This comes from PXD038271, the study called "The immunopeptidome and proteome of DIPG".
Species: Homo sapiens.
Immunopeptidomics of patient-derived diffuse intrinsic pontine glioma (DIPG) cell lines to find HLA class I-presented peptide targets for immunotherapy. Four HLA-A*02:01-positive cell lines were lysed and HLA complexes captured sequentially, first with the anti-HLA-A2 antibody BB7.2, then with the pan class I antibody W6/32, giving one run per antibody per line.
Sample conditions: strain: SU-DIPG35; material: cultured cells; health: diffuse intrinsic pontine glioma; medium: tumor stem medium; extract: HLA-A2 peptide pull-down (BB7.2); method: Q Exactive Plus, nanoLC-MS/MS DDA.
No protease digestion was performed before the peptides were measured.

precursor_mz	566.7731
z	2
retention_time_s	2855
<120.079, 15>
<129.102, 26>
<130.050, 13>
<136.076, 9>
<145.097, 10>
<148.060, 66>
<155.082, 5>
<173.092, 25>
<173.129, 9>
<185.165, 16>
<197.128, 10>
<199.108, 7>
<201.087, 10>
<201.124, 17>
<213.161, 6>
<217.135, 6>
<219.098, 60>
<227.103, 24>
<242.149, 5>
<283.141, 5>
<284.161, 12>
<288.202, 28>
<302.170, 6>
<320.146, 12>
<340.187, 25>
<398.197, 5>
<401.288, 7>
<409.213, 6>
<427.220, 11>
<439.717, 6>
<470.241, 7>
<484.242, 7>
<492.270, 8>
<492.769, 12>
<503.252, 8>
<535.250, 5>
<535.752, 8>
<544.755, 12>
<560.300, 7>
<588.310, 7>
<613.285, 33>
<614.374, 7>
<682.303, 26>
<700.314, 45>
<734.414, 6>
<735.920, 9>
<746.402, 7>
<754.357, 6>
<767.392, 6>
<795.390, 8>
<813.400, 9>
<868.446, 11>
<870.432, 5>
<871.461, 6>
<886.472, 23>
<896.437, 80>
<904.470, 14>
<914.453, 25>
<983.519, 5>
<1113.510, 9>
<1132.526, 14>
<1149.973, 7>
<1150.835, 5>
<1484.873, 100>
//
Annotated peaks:
ion	m/z
y1	148.06
y2	219.10
y3	320.15
b2	227.10
b3	340.19
b4	427.22
b5	484.24
b6	613.29
b7	700.31
b8	813.40
b9	914.45
y1-H2O	130.05
y2-H2O	201.09
b4-H2O	409.21
b7-H2O	682.30
b8-H2O	795.39
b9-H2O	896.44
a2	199.11
int. TA-CO	145.10
int. TA-H2O	155.08
int. TA	173.09
int. LS-CO	173.13
int. LS	201.12
int. SLT-H2O	284.16
int. SLT	302.17
Possible peptides:
- PELSGESLTAE, 99%
Mods: none; Elemental formula: C47H77N11O21; Calculated monoisotopic mass: 1131.5295 Da; Protein match: Endoplasmic reticulum junction formation protein lunapark (LNPK, Q9C0E8); Position in protein: 418-428; Taxon: Homo sapiens; Precursor neutral mass: 1131.532 Da; Residues the ladder does not order: P1-E2